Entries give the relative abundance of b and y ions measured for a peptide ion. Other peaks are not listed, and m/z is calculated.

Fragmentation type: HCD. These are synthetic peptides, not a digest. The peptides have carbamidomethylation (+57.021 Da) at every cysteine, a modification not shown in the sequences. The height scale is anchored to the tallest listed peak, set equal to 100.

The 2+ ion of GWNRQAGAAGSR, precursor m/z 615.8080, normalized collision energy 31
(175.1190, 73) = y1
(244.1080, 23) = b2
(319.1725, 15) = y3
(437.2361, 15) = y9^2+
(494.2576, 19) = y10^2+
(514.2521, 19) = b4
(518.2681, 24) = y6
(587.2972, 100) = y11^2+
(589.3052, 45) = y7
(717.3638, 66) = y8
(912.4435, 19) = b9
(1056.4969, 20) = b11

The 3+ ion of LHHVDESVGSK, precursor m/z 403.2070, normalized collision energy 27
(147.1128, 36) = y1
(234.1448, 16) = y2
(251.1503, 36) = b2
(291.1663, 100) = y3
(301.6559, 66) = b5^2+
(366.1772, 35) = b6^2+
(388.2092, 75) = b3
(390.2347, 32) = y4
(409.6932, 31) = b7^2+
(477.2667, 70) = y5
(479.2354, 35) = y9^2+
(487.2776, 11) = b4
(487.7382, 9) = b9^2+
(547.7649, 62) = y10^2+
(602.3045, 15) = b5
(606.3093, 36) = y6
(721.3363, 43) = y7
(731.3471, 12) = b6
(818.3792, 25) = b7

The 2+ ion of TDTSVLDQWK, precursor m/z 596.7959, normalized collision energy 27
(147.1128, 9) = y1
(217.0819, 74) = b2
(318.1296, 18) = b3
(333.1921, 16) = y2
(394.7187, 4) = y6^2+
(405.1616, 6) = b4
(438.2347, 1) = y7^2+
(461.2507, 12) = y3
(488.7585, 10) = y8^2+
(504.2300, 7) = b5
(576.2776, 44) = y4
(617.3141, 2) = b6
(689.3617, 100) = y5
(732.3410, 1) = b7
(788.4301, 53) = y6
(860.3996, 1) = b8
(875.4622, 61) = y7
(976.5098, 75) = y8
(1046.4789, 1) = b9
(1091.5367, 9) = y9